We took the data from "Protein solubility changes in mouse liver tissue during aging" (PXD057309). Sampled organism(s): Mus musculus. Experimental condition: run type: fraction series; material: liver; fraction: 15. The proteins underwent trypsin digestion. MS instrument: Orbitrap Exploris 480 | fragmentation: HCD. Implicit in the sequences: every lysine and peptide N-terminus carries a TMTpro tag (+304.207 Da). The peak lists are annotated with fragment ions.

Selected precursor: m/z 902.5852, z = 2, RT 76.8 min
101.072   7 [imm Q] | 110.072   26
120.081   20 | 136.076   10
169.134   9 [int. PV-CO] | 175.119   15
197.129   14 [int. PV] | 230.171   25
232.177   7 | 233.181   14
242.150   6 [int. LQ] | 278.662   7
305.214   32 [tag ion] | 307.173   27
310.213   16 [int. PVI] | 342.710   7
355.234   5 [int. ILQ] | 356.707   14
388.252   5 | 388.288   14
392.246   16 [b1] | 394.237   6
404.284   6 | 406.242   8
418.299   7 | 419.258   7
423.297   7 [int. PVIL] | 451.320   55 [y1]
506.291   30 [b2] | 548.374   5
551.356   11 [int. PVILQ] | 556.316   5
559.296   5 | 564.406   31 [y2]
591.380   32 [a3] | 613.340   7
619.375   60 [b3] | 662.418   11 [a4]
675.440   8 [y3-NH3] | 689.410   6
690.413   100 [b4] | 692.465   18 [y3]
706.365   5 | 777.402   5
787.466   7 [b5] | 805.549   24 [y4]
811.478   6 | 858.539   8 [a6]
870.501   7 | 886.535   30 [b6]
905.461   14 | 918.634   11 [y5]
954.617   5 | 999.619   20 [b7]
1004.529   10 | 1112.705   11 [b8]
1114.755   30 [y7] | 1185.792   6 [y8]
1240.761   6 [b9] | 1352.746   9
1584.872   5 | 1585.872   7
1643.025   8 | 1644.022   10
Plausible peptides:
1) SNLAPVILQLK | 99%
Modifications: only the fixed ones | Chemical formula: C71[13C]14H148N16[15N]4O21 | Precursor error: +4.4 ppm | Bonds covered: 10 of 10 | Protein: Probable ATP-dependent RNA helicase DHX35 (Dhx35, A2ACQ1) | Protein positions: 425-435 | Taxon: Mus musculus | Measured neutral mass: 1803.156 Da | Stretches of unproven order: none